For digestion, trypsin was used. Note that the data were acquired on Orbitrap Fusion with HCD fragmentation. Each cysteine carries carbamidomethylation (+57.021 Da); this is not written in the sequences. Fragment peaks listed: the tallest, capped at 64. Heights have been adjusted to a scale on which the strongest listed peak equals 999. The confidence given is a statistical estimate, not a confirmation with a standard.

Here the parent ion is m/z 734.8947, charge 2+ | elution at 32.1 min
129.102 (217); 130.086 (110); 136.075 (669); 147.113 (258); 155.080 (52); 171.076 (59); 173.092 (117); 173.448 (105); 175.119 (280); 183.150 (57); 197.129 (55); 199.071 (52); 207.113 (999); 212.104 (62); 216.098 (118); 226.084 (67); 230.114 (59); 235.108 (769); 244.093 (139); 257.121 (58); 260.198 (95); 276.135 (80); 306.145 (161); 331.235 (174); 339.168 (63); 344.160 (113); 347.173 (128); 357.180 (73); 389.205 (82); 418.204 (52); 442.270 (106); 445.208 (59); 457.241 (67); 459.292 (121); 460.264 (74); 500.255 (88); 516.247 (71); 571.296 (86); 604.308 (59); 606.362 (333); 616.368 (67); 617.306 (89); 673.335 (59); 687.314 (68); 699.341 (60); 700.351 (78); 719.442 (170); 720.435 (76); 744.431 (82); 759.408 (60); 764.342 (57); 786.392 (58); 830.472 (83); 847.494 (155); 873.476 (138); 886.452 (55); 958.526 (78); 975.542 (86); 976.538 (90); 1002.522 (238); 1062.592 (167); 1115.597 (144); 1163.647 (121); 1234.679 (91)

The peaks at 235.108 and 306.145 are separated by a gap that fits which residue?
The match is alanine (A): gap 71.037, residue mass 71.037.

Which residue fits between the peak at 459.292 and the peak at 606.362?
The match is phenylalanine (F): gap 147.070, residue mass 147.068.

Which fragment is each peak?
147.113 (y1 +K); 260.198 (y2 +I); 331.235 (y3 +A); 459.292 (y4 +Q); 606.362 (y5 +F); 719.442 (y6 +I); 847.494 (y7 +Q); 1062.592 (y9 +SQ); 1163.647 (y10 +T); 1234.679 (y11 +A); 235.108 (b2 +AY); 306.145 (b3 +A); 129.102 (y1-H2O); 130.086 (y1-NH3); 442.270 (y4-NH3); 830.472 (y7-NH3); 958.526 (y8-NH3); 207.113 (a2); 155.080 (int. AT-H2O); 173.092 (int. AT); 216.098 (int. SQ); 276.135 (int. FQ); 347.173 (int. FQA); 457.241 (int. SQQI); 136.075 (immonium Y)

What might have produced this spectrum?
AYATSQQIFQAIK
Confidence: 99%
Other candidates: n/a